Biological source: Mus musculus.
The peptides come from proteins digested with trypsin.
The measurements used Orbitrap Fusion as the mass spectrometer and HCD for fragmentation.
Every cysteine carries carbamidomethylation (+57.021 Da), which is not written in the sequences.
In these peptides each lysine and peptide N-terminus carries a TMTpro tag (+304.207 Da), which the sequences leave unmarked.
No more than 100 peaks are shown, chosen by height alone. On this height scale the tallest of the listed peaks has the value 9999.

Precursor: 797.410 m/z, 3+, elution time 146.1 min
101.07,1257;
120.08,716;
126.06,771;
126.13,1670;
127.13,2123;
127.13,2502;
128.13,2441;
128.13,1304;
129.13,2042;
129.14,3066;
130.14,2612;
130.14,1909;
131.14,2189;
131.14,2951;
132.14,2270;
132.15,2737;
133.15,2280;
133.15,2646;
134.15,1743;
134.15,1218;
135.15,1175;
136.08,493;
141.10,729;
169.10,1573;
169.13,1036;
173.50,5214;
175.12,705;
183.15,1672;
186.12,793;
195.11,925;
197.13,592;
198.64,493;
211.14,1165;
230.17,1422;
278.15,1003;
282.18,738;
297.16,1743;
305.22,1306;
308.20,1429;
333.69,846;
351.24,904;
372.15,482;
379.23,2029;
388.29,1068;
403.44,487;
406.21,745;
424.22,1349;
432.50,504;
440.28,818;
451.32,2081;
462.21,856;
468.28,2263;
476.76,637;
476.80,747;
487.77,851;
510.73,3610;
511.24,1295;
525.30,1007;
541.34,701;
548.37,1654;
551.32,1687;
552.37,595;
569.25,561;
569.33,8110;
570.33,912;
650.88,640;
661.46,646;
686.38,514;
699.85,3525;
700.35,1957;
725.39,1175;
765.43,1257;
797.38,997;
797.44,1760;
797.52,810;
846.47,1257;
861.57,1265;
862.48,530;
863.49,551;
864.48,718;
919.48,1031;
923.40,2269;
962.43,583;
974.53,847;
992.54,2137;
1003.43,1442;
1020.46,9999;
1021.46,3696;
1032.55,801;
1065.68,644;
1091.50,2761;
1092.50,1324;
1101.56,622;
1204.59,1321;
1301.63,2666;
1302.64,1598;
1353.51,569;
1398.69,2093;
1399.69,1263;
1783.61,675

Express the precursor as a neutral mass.
2389.208 Da, i.e. (m/z − 1.00728) × 3.

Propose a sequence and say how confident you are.
YTPPTQPPIAPPYQEACR (firm, 99%)

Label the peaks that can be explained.
Q immonium at 101.07 | reporter at 126.13 | reporter at 127.13 | reporter at 127.13 | reporter at 128.13 | reporter at 128.13 | reporter at 129.13 | reporter at 129.14 | reporter at 130.14 | reporter at 130.14 | reporter at 131.14 | reporter at 131.14 | reporter at 132.14 | reporter at 132.15 | reporter at 133.15 | reporter at 133.15 | reporter at 134.15 | reporter at 134.15 | reporter at 135.15 | Y immonium at 136.08 | internal AP-CO at 141.10 | internal AP at 169.10 | y1 at 175.12 | internal PI-CO at 183.15 | internal PP at 195.11 | internal PI at 211.14 | internal PIA at 282.18 | cleaved tag at 305.22 | internal PPI at 308.20 | internal PPIA at 379.23 | internal PPTQ at 424.22 | a1 at 440.28 | y7++ at 462.21 | b1 at 468.28 | y8++ at 510.73 | y8++ iso1 at 511.24 | a2 at 541.34 | b2-H2O at 551.32 | b2 at 569.33 | b2 iso1 at 570.33 | y12++ at 699.85 | y12++ iso1 at 700.35 | b5-H2O at 846.47 | b5 at 864.48 | y7 at 923.40 | b6-H2O at 974.53 | b6 at 992.54 | y8-NH3 at 1003.43 | y8 at 1020.46 | y8 iso1 at 1021.46 | y9 at 1091.50 | y9 iso1 at 1092.50 | y10 at 1204.59 | y11 at 1301.63 | y11 iso1 at 1302.64 | y12 at 1398.69 | y12 iso1 at 1399.69

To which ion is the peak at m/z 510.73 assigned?
m/z 510.73: y8++, the last 8 residues (PPYQEACR), charge 2+.